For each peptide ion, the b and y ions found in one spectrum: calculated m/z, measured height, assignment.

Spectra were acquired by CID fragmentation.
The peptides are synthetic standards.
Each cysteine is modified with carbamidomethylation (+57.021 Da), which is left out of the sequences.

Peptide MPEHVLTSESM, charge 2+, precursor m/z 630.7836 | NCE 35
<peaks>
237.090 47 y2
358.143 2 b3
366.133 7 y3
404.705 10 b7++
448.221 3 b8++
453.165 18 y4
495.202 11 b4
512.742 24 b9++
516.737 2 y9++
554.213 39 y5
556.258 100 b10++
565.263 16 y10++
594.270 35 b5
667.297 20 y6
707.354 76 b6
766.365 4 y7
808.402 53 b7
895.434 18 b8
903.424 3 y8
1024.477 76 b9
1032.467 1 y9
1111.509 27 b10
1129.519 8 y10
</peaks>

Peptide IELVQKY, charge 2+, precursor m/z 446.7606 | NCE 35
<peaks>
182.081 100 y1
243.134 10 b2
310.176 92 y2
325.697 12 y5++
356.218 3 b3
438.235 8 y3
537.303 14 y4
583.345 8 b5
650.387 51 y5
711.440 36 b6
</peaks>

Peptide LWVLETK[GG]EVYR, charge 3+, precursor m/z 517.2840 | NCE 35
<peaks>
175.119 1 y1
300.171 21 b2
338.182 5 y2
399.239 5 b3
404.719 4 y5++
437.251 5 y3
455.243 11 y6++
492.779 1 b7++
566.293 9 y4
576.306 21 y8++
625.841 100 y9++
641.366 2 b5
718.880 15 y10++
808.431 1 y5
909.479 2 y6
1038.521 1 y7
</peaks>

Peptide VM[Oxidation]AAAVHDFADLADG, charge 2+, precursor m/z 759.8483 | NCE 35
<peaks>
262.103 2 y3
318.148 2 b3
375.187 3 y4
389.185 2 b4
460.222 2 b5
490.214 3 y5
515.245 2 b10++
559.291 4 b6
561.251 2 y6
565.759 4 y11++
572.758 18 b11++
601.278 1 y12++
629.300 49 b12++
664.819 53 b13++
696.350 2 b7
708.320 4 y7
722.332 100 b14++
811.377 3 b8
958.445 6 b9
960.406 4 y9
1029.482 13 b10
1059.474 2 y10
1130.511 3 y11
1144.509 13 b11
1201.548 1 y12
1257.593 13 b12
1272.585 4 y13
1328.630 2 b13
</peaks>

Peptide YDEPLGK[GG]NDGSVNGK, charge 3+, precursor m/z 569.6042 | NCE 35
<peaks>
204.134 1 y2
279.098 23 b2
318.177 2 y3
395.688 4 y8++
408.140 16 b3
417.246 3 y4
459.222 4 b7++
504.278 4 y5
505.193 2 b4
516.757 7 y9++
545.268 30 y10++
561.299 16 y6
601.810 4 y11++
602.267 4 b10++
618.277 10 b5
650.336 100 y12++
675.298 2 b6
676.326 9 y7
714.857 24 y13++
772.371 12 y14++
790.369 9 y8
917.436 3 b7
</peaks>

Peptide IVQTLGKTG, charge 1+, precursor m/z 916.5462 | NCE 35
<peaks>
305.182 2 y3
341.218 5 b3
362.203 6 y4
442.266 14 b4
475.287 6 y5
555.350 26 b5
576.335 13 y6
612.372 21 b6
704.394 8 y7
740.466 19 b7
803.462 3 y8
841.514 100 b8
</peaks>